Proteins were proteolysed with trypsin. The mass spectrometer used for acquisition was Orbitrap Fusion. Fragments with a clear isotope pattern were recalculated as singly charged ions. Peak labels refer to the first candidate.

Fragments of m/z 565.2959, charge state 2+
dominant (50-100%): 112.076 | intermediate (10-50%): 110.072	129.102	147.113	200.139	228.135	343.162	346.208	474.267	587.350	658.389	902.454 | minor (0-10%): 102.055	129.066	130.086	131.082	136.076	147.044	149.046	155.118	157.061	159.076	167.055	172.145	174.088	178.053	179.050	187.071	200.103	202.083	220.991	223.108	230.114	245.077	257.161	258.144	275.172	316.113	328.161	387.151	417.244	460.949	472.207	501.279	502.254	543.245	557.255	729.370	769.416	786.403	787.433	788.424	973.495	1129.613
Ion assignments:
y4	474.27
y5	587.35
y6	658.39
y7	787.43
b4	343.16
b5	472.21
b6	543.25
y7-H2O	769.42
E immonium	102.06
Match: AEAAEALADLR (probable, 85%); or none of these (outside chance, 15%)
PTMs: none
Calculated monoisotopic mass: 1128.5775 Da
Precursor mass error: -0.2 ppm
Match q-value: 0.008
Measured neutral mass: 1128.577 Da